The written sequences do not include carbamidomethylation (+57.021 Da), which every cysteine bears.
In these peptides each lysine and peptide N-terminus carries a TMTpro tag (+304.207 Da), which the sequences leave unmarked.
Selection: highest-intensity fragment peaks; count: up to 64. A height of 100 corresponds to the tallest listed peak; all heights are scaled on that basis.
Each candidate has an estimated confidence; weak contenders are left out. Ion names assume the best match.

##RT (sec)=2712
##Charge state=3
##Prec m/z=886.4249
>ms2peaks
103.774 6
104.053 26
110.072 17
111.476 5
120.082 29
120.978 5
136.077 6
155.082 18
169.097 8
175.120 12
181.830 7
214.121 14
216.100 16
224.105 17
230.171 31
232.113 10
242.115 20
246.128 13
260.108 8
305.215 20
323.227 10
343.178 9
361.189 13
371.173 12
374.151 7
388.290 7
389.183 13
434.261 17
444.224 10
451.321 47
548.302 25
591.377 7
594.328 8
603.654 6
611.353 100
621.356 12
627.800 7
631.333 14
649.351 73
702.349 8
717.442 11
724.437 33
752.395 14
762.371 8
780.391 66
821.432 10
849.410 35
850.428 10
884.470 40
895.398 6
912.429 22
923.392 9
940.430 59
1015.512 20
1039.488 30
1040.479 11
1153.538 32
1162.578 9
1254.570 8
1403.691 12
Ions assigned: 451.321 [y1] | 611.353 [y2] | 724.437 [y3] | 884.470 [y4] | 1015.512 [y5] | 1162.578 [y6] | 1403.691 [y9] | 702.349 [y9^2+] | 434.261 [b1] | 548.302 [b2] | 649.351 [b3] | 780.391 [b4] | 940.430 [b5] | 1039.488 [b6] | 1153.538 [b7] | 594.328 [y2-17] | 850.428 [y12-18^2+] | 923.392 [b5-17] | 621.356 [a3] | 752.395 [a4] | 912.429 [a5] | 155.082 [internal PG] | 214.121 [internal VN] | 216.100 [internal NT] | 224.105 [internal PGS-18] | 232.113 [internal CV-28] | 242.115 [internal PGS] | 260.108 [internal CV] | 374.151 [internal CVN] | 389.183 [internal PGSF] | 104.053 [imm(M)] | 120.082 [imm(F)] | 305.215 [cleaved tag]
Hits:
1. ENTMCVNTPGSFMCICK (99%)
Modifications: only the fixed ones
Formula: C98[13C]14H183N25[15N]4O34S5
Calculated monoisotopic mass: 2656.2437 Da
Mass error: +3.5 ppm
Explained intensity: 74%
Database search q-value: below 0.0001
Protein match: Protein kinase C-binding protein NELL2 (Nell2, Q61220)
Organism: Mus musculus
Measured neutral mass: 2656.253 Da

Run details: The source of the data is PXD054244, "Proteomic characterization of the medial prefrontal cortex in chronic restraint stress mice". Biological source: Mus musculus. Recorded for this sample: material: medial prefrontal cortex. Proteins were cut into peptides with trypsin. Acquisition instrument: Orbitrap Fusion Lumos.